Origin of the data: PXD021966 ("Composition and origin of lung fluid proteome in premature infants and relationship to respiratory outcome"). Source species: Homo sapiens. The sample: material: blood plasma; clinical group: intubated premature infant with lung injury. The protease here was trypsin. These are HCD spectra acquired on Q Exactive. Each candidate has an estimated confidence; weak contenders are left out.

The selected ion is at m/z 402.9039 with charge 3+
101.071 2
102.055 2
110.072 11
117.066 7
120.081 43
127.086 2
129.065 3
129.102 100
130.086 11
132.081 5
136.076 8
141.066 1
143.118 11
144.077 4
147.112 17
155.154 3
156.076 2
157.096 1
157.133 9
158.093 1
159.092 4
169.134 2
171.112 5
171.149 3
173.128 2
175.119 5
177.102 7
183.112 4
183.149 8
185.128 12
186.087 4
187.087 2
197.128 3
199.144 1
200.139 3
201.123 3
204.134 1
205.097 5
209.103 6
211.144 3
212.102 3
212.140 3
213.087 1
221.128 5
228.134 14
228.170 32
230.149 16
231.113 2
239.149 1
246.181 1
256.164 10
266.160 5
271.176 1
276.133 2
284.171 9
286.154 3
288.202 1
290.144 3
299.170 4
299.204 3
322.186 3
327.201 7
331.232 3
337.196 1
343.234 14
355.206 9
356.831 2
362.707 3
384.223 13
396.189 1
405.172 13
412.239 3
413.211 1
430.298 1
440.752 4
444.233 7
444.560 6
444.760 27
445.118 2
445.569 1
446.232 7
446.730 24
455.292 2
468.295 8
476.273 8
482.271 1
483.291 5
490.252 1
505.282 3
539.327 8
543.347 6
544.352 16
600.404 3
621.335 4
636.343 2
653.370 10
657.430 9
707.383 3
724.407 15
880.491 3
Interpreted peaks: 147.112 is y_1+ +K, 284.171 is y_2+ +H, 355.206 is y_3+ +A, 468.295 is y_4+ +L, 539.327 is y_5+ +A, 653.370 is y_6+ +N, 724.407 is y_7+ +A, 362.707 is y_7++, 412.239 is y_8++ +V, 880.491 is y_9+ +G, 440.752 is y_9++, 476.273 is y_10++ +A, 157.096 is b_1+ +(cam)-V, 256.164 is b_2+ +V, 327.201 is b_3+ +A, 384.223 is b_4+ +G, 483.291 is b_5+ +V, 130.086 is y_1-NH3+, 266.160 is y_2-H2O+, 337.196 is y_3-H2O+, 636.343 is y_6-NH3+, 707.383 is y_7-NH3+, 129.102 is a_1+, 228.170 is a_2+, 299.204 is a_3+, 101.071 is internal AG-CO, 129.065 is internal AG, 143.118 is internal VA-CO, 157.133 is internal AL-CO, 158.093 is internal AN-CO, 171.112 is internal VA, 185.128 is internal AL, 186.087 is internal AN, 209.103 is internal AH, 228.134 is internal VAG, 299.170 is internal NAL, 322.186 is internal LAH, 110.072 is Imm-H
Top candidate: (cam)-VVAGVANALAHK
Chance of being right: 90%
Molecular formula: C53H91N17O15 | Precursor error: +1.5 ppm | Share of listed intensity explained: 53% | Precursor neutral mass: 1205.690 Da | Stretches of unproven order: none